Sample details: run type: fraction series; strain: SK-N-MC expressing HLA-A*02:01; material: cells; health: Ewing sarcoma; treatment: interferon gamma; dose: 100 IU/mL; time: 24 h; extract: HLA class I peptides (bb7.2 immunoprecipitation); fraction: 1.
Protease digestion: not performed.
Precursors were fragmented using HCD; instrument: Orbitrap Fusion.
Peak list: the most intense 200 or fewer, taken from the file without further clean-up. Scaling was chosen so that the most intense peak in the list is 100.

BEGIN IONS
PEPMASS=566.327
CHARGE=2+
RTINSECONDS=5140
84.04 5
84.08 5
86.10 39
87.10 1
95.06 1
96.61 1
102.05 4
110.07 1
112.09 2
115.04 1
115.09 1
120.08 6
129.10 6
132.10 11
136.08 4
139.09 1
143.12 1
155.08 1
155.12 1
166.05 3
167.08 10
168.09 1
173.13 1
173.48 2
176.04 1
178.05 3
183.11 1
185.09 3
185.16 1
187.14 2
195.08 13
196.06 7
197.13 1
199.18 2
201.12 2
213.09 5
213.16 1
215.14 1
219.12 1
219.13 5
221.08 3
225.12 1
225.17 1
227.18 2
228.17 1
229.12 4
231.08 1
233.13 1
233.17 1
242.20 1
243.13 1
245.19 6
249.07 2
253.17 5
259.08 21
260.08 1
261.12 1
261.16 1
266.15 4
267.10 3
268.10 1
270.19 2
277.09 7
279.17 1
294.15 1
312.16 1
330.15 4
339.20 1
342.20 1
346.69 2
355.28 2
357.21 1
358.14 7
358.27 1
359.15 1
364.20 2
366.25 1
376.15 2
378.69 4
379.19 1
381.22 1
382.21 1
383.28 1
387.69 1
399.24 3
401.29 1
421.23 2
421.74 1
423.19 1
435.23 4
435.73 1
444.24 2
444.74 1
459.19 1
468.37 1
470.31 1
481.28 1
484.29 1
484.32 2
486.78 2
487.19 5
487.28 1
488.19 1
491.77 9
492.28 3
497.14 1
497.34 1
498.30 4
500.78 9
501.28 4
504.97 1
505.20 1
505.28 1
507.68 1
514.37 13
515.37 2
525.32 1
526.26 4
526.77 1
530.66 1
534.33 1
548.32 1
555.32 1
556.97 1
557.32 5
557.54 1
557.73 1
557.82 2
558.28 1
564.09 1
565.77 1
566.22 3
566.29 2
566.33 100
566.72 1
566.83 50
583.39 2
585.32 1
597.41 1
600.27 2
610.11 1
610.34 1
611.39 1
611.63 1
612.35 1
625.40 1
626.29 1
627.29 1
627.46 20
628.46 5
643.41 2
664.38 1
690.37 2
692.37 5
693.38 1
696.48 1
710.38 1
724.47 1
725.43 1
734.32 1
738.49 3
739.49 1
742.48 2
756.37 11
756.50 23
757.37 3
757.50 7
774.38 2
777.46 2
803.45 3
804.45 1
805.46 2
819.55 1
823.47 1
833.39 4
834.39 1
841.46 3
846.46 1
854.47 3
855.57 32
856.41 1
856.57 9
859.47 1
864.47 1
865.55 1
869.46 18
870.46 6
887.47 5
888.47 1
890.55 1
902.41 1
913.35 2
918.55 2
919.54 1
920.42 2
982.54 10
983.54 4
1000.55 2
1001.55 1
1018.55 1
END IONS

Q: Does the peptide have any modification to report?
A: Yes. Modification(s): oxidation on M2.

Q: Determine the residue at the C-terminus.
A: Leucine or isoleucine [L/I].

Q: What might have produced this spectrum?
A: EM[+15.9949]VELRILL (near certain, 99%)

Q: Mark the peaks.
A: imm. E-18 = 84.04, imm. L/I = 86.10, imm. L/I 13C = 87.10, a1 = 102.05, imm. R-17 = 112.09, y1 = 132.10, int. VE-28 = 201.12, b2-64 = 213.09, int. EL-28 = 215.14, int. EL-18 = 225.12, y2-18 = 227.18, int. VE = 229.12, int. LR-28 = 242.20, int. EL = 243.13, y2 = 245.19, b2-18 = 259.08, b2-18 13C = 260.08, int. LR = 270.19, b2 = 277.09, b3-64 = 312.16, int. VEL = 342.20, b3-18 = 358.14, y3 = 358.27, b3-18 13C = 359.15, b3 = 376.15, b6-18^2 = 378.69, b6-18^2 13C = 379.19, int. ELR-18 = 381.22, int. LRI = 383.28, b6^2 = 387.69, int. ELR = 399.24, b7-18^2 = 435.23, b7-18^2 13C = 435.73, b7^2 = 444.24, b7^2 13C = 444.74, b4-18 = 487.19, b4-18 13C = 488.19, b8-18^2 = 491.77, b8-18^2 13C = 492.28, y4-17 = 497.34, int. VELR = 498.30, b8^2 = 500.78, b8^2 13C = 501.28, b4 = 505.20, y4 = 514.37, y4 13C = 515.37, precursor-64^2 = 534.33, precursor-18^2 = 557.32, precursor-18^2 13C = 557.82, precursor^2 = 566.33, precursor^2 13C = 566.83, b5-18 = 600.27, y5 = 627.46, y5 13C = 628.46, b6-64 = 710.38, y6-18 = 738.49, y6-18 13C = 739.49, b6-18 = 756.37, y6 = 756.50, b6-18 13C = 757.37, y6 13C = 757.50, b6 = 774.38, b7-64 = 823.47, y7 = 855.57, y7 13C = 856.57, a7 = 859.47, b7-18 = 869.46, b7-18 13C = 870.46, b7 = 887.47, b7 13C = 888.47, b8-18 = 982.54, b8-18 13C = 983.54, b8 = 1000.55, b8 13C = 1001.55